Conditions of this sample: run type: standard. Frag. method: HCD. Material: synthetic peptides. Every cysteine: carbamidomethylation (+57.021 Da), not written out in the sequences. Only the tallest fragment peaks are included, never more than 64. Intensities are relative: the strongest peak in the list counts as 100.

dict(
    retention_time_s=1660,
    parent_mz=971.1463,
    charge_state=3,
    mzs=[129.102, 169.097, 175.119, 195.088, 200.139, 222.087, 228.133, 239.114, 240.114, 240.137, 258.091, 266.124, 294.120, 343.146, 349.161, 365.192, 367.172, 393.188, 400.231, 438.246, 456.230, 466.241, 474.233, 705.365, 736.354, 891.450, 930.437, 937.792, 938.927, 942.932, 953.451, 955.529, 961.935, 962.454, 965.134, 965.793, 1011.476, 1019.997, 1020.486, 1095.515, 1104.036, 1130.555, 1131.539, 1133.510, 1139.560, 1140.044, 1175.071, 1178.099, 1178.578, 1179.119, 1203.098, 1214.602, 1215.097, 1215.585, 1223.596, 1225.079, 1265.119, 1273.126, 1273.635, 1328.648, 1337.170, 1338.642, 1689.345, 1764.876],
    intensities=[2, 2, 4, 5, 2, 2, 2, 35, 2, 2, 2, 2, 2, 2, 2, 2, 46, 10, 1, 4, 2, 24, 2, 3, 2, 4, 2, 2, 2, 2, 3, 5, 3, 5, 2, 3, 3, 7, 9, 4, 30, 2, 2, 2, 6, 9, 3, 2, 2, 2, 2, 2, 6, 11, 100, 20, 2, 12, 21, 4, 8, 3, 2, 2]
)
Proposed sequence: THQVPAAPAPCPCPVCGRPLANQGSLR (prob. 90%)
Modifications: only the fixed ones
Calculated mass: 2910.4164 Da
Precursor mass error: +0.2 ppm
Backbone bonds with an ion: 10 of 26
Measured neutral mass: 2910.417 Da
Assignments: 169.097 (int. PA), 175.119 (y1), 200.139 (int. QV-CO), 228.133 (int. QV), 239.114 (b2), 258.091 (int. PC), 266.124 (int. HQ), 349.161 (b3-H2O), 365.192 (int. HQV), 367.172 (b3), 438.246 (a4), 466.241 (b4), 705.365 (b7), 891.450 (y16^2+), 955.529 (y9), 962.454 (y17-H2O^2+), 965.134 (precursor-H2O^3+), 1011.476 (y18-NH3^2+), 1019.997 (y18^2+), 1095.515 (y20-NH3^2+), 1104.036 (y20^2+), 1130.555 (b11), 1139.560 (y21^2+), 1175.071 (y22^2+), 1214.602 (y23-H2O^2+), 1215.097 (y23-NH3^2+), 1223.596 (y23^2+), 1273.126 (y24^2+), 1273.635 (y24^2+ M+1), 1328.648 (y25-NH3^2+), 1337.170 (y25^2+), 1764.876 (y16-NH3)